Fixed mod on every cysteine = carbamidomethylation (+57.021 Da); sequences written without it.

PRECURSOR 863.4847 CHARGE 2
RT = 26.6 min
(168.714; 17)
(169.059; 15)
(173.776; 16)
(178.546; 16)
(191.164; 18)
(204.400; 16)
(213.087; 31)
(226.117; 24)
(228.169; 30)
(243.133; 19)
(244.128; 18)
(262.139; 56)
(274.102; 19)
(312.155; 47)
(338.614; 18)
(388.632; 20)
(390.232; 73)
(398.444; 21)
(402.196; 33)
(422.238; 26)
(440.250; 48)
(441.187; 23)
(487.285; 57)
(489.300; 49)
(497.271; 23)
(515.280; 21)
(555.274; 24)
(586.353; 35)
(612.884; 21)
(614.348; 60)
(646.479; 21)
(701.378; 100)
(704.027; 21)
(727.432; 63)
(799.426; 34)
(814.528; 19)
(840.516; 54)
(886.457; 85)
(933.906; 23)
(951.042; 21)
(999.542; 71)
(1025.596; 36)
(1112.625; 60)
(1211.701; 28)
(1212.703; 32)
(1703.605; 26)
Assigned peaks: int(PD) = 213.087, int(QP) = 226.117, int(VK) = 228.169, int(EI) = 243.133, y2-H2O = 244.128, y2 = 262.139, int(GSE) = 274.102, int(PDV) = 312.155, y3 = 390.232, b4 = 402.196, int(PDVK) = 440.250, a5 = 487.285, y4 = 489.300, b5-H2O = 497.271, b5 = 515.280, int(PDVKD) = 555.274, a6 = 586.353, b6 = 614.348, y6 = 701.378, b7 = 727.432, b8 = 840.516, y8 = 886.457, y9 = 999.542, b10 = 1025.596, y10 = 1112.625, y11 = 1211.701, y11 iso1 = 1212.703
Peptide: KGSEIVLIGQPDVKDK
How sure: 99%
Calculated monoisotopic mass: 1724.9672 Da
Mass error: -7.2 ppm
Share of listed intensity explained: 75%
From protein: Cytochrome bd ubiquinol oxidase, subunit I (Fjoh_4879, A5FA90)
Measured neutral mass: 1724.955 Da
Stretches of unproven order: K1-E4, G9-Q10, P11-D12, D15-K16

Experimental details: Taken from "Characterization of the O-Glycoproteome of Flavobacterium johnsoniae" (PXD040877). Source species: Flavobacterium johnsoniae UW101. Recorded for this sample: strain: UW101; material: soluble fraction; extract: SDS-PAGE gel bands, trypsin digest. Cleaved with trypsin. MS/MS acquired on Orbitrap Fusion Lumos.